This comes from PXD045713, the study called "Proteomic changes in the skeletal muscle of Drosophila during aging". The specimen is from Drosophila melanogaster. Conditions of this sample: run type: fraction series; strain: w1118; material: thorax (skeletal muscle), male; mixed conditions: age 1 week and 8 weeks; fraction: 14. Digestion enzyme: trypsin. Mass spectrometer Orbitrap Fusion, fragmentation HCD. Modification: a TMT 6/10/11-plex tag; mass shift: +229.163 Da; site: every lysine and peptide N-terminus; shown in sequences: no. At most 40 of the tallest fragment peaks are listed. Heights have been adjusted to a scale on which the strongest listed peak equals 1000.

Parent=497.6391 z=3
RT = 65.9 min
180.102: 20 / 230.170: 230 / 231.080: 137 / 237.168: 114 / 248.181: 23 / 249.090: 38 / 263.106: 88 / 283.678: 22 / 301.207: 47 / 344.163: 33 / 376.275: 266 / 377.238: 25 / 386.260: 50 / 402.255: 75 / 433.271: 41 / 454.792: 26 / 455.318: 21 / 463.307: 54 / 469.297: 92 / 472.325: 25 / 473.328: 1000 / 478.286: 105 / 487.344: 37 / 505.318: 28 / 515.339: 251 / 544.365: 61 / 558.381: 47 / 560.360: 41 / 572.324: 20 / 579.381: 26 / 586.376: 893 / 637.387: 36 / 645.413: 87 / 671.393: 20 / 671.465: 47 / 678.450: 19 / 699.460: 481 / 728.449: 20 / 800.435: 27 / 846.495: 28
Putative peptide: ATLAIM(+15.99)TAPK [confident]
Modifications: oxidation on M6
Precursor error: +0.7 ppm
Bond coverage: 9 of 9
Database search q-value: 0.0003
Neutral mass: 1489.895 Da
Identified fragments: [(376.28, "y1"), (473.33, "y2"), (237.17, "y2^2"), (544.37, "y3"), (645.41, "y4"), (301.21, "b1"), (402.26, "b2"), (515.34, "b3"), (586.38, "b4"), (699.46, "b5"), (846.50, "b6"), (455.32, "y2-18"), (728.45, "y5-64"), (487.34, "a3"), (558.38, "a4"), (671.47, "a5"), (231.08, "internal M(+15.99)T-18"), (249.09, "internal M(+15.99)T"), (230.17, "intact tag")]